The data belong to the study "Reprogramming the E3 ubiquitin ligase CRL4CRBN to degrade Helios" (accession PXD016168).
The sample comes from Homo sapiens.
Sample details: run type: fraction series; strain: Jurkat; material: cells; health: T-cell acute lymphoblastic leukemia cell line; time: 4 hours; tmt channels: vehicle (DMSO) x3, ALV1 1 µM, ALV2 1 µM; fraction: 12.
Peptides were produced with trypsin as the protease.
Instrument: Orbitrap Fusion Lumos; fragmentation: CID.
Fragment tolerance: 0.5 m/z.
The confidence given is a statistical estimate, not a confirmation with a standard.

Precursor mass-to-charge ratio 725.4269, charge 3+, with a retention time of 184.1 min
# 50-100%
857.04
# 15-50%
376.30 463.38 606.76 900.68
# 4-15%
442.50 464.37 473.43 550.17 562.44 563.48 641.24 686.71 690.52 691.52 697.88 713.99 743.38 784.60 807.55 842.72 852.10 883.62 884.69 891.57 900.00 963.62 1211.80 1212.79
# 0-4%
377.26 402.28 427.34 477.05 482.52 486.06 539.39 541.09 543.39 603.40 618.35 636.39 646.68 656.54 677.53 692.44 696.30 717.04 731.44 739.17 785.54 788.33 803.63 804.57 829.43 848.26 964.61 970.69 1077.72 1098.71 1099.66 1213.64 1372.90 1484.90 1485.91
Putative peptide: [TMT6plex]-ELALQVSQIC[Carbamidomethyl]IQVSK[TMT6plex] - 0.99
Chemical formula: C90[13C]8H170N22[15N]2O28S; Theoretical neutral mass: 2173.2546 Da; Mass error: +2.0 ppm; Share of listed intensity explained: 44%; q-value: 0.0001; Source protein: Probable ATP-dependent RNA helicase DDX6 (DDX6, P26196); Protein's organism: Homo sapiens
Fragment ions: 376.30 is y1, 463.38 is y2, 562.44 is y3, 690.52 is y4, 803.63 is y5, 402.28 is y5^2, 963.62 is y6, 482.52 is y6^2, 852.10 is y13^2, 543.39 is b3, 656.54 is b4, 784.60 is b5, 883.62 is b6, 442.50 is b6^2, 970.69 is b7, 486.06 is b7^2, 1098.71 is b8, 1211.80 is b9, 606.76 is b9^2, 686.71 is b10^2, 1484.90 is b11, 677.53 is b10-18^2, 377.26 is y1 13C, 464.37 is y2 13C, 563.48 is y3 13C, 964.61 is y6 13C, 1099.66 is b8 13C